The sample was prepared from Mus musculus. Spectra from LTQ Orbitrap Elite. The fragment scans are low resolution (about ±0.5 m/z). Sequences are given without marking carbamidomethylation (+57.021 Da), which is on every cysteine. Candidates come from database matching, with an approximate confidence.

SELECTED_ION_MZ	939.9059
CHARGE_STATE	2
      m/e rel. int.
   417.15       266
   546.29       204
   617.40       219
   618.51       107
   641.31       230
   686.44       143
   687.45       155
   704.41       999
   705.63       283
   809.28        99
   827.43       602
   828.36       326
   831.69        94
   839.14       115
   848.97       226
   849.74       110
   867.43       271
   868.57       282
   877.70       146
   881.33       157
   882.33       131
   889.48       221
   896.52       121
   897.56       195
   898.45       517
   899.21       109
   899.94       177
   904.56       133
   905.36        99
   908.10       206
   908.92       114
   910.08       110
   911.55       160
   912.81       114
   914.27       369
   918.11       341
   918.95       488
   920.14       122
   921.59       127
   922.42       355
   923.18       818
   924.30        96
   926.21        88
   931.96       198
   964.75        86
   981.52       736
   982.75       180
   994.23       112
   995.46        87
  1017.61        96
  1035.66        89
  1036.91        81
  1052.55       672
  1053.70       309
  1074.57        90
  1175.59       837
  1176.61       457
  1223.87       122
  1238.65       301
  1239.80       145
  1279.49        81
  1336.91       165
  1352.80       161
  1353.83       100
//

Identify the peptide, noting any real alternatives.
[-17.0265]-QASEQNWANYSAEQNR - 0.99

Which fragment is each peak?
* 704.41 = y6+
* 1175.59 = b10+
* 981.52 = y8+
* 1052.55 = y9+
* 827.43 = b7+
* 898.45 = b8+
* 1176.61 = b10+ iso1
* 828.36 = b7+ iso1
* 1053.70 = y9+ iso1
* 1238.65 = y10+
* 867.43 = y7+
* 417.15 = y3+
* 641.31 = b6+
* 848.97 = y14++
* 617.40 = y5+
* 546.29 = y4+
* 1352.80 = y11+
* 881.33 = b8-NH3+
* 1239.80 = y10+ iso1
* 686.44 = y6-H2O+
* 618.51 = y5+ iso1
* 1353.83 = y11+ iso1